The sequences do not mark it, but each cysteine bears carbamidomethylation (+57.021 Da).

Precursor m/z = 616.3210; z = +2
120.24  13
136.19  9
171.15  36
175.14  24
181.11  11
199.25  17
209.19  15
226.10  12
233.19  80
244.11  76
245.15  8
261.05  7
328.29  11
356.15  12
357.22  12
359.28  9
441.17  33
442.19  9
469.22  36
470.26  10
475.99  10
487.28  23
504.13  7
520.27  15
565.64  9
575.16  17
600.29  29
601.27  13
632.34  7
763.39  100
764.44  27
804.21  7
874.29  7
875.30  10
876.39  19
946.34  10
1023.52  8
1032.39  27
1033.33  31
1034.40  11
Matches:
1. (pyro)-QPFIYIQDPK	0.99
Modified residues: cyclisation to pyroglutamate on the N-terminus; Elemental formula: C60H86N12O16; Share of listed intensity explained: 54%; Backbone bonds with an ion: 7 of 9; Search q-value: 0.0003; Source protein: Uncharacterized protein LOC100101650 precursor (a2m3b, F1QIP9); Neutral mass: 1230.627 Da; Order not fixed by the main ion series: Q1-P2, P9-K10
Explained peaks:
y2 244.11
y3 359.28
y4 487.28
y5 600.29
y6 763.39
y7 876.39
y8 1023.52
b2 209.19
b3 356.15
b4 469.22
b5 632.34
y2-H2O 226.10
a2 181.11
a3 328.29
a4 441.17
Imm-Y 136.19
y5 iso1 601.27
y6 iso1 764.44

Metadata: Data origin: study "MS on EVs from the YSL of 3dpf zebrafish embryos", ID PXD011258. Sample: Danio rerio. Conditions of this sample: material: extracellular vesicles. Digestion protease: trypsin. Which instrument and fragmentation? LTQ Orbitrap and HCD. Fragment masses are of low resolution, good to about 0.5 m/z.